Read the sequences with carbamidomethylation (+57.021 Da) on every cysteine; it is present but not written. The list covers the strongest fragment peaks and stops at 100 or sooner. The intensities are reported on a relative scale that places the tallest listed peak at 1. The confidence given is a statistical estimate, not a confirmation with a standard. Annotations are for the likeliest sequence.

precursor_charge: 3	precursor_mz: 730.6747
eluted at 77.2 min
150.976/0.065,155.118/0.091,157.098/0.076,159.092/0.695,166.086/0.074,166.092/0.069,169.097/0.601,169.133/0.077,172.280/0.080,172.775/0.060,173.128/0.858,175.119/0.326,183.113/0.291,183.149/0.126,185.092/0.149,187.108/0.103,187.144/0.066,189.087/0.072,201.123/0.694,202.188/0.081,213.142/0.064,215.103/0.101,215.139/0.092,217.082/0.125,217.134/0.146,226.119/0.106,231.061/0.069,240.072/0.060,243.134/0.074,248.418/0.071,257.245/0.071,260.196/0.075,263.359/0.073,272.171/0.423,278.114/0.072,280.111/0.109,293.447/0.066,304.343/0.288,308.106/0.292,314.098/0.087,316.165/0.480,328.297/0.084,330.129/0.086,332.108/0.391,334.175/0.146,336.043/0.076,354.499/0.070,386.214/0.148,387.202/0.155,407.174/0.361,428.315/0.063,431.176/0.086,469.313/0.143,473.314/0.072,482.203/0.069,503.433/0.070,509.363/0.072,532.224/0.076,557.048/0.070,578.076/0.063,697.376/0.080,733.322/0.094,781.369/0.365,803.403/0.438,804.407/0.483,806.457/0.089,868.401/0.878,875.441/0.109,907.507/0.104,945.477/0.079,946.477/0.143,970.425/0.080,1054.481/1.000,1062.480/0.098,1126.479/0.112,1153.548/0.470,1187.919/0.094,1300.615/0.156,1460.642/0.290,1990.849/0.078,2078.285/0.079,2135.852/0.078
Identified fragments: 175.12 [y_1] | 272.17 [y_2] | 386.21 [y_3] | 781.37 [y_7] | 868.40 [y_8] | 1054.48 [y_9] | 1153.55 [y_10] | 1300.62 [y_11] | 1460.64 [y_12] | 201.12 [b_2] | 532.22 [b_5] | 183.11 [b_2-H2O] | 173.13 [a_2] | 187.11 [int(DV-CO)] | 189.09 [int(TD-CO)] | 215.10 [int(DV)] | 217.08 [int(TD)] | 231.06 [int(DD)] | 280.11 [int(CF-CO)] | 308.11 [int(CF)] | 314.10 [int(TDD-H2O)] | 330.13 [int(DDV)] | 332.11 [int(TDD)] | 407.17 [int(VCF)] | 431.18 [int(TDDV)] | 159.09 [Imm-W]
Peptide matches:
- VTTDDVVCFVWSGSNHNPR	0.99
Mods: only the fixed ones | Formula: C94H140N28O31S | Calculated monoisotopic mass: 2188.9960 Da | Cleavages seen: 11 of 18 | Measured neutral mass: 2189.002 Da

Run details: Digestion enzyme: trypsin. These spectra were measured on Q Exactive.